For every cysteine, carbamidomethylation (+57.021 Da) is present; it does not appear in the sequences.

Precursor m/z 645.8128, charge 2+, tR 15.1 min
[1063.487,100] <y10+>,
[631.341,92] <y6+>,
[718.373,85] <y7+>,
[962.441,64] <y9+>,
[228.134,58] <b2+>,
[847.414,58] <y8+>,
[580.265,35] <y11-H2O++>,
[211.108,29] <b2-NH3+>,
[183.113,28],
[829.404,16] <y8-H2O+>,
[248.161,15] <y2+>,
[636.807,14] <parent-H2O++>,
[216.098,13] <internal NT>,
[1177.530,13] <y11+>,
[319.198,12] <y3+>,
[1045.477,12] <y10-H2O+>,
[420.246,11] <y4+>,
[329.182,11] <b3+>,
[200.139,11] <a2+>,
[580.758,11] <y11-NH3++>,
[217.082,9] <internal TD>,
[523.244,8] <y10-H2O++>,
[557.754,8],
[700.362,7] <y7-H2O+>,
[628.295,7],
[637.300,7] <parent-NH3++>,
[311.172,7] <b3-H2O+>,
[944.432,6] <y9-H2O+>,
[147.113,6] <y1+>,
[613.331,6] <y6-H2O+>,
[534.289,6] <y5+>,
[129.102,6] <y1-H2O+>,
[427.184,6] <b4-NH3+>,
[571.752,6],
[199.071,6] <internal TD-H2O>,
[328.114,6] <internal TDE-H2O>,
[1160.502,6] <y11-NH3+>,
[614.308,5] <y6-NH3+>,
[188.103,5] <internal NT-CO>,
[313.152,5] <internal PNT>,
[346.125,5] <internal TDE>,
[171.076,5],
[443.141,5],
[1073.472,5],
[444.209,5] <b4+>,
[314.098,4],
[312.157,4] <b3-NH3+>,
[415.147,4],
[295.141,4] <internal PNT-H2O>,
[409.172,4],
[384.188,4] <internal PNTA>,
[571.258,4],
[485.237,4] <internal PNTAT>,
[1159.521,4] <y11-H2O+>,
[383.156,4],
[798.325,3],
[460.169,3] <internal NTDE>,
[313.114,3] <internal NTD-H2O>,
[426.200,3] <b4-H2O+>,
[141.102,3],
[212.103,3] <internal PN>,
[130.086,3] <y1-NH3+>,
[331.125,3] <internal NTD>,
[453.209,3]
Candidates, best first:
1. LNTDESPNTATK - confident, 99%
Modifications: none | Molecular formula: C52H87N15O23 | Calculated monoisotopic mass: 1289.6099 Da | Precursor error: +0.9 ppm | Backbone bonds with an ion: 11 of 11 | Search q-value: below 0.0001 | Precursor neutral mass: 1289.611 Da | Order not fixed by the main ion series: none

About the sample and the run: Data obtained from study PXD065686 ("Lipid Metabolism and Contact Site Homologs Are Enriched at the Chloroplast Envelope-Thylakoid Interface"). The sample is from Lathyrus oleraceus. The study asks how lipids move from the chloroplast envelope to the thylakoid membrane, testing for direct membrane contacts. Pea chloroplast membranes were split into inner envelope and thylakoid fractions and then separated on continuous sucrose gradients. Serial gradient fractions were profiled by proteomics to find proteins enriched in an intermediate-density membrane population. Sample conditions: material: chloroplast membrane fraction; extract: sucrose gradient membrane fraction, in-gel tryptic digest. The digesting enzyme was trypsin. Note that the instrument was Orbitrap Eclipse.